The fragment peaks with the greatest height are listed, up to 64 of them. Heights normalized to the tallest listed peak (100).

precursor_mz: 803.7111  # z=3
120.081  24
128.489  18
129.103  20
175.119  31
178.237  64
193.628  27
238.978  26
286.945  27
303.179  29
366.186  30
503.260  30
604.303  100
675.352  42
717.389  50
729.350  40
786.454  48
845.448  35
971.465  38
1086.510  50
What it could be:
- RKVDDDLEDFDSEQLTAEQR, 0.90
Modified residues: none | Elemental formula: C99H157N29O41 | Calculated mass: 2408.1092 Da | Precursor error: +1.0 ppm | Order not fixed by the main ion series: R1-D6, L7-E8, F10-E13, A17-E18
Fragment ions: 604.30 is y5, 717.39 is y6, 1086.51 is b9, 729.35 is b6, 971.47 is b8, 845.45 is y7, 175.12 is y1, 503.26 is y4, 303.18 is y2, 120.08 is immonium F

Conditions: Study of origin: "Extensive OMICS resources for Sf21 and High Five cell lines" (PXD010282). Species listed for the study: Spodoptera frugiperda and Trichoplusia ni. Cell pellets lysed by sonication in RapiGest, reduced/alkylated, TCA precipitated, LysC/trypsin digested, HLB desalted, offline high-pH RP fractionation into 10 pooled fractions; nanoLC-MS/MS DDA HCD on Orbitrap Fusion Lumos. Recorded for this sample: strain: High Five; material: cells; extract: tryptic peptides, high pH reversed-phase prefractionated; method: MaxQuant Andromeda peak list, HCD FTMS. Digestion protease: trypsin. Fragment peaks have been charge-reduced to 1+ wherever their charge could be determined.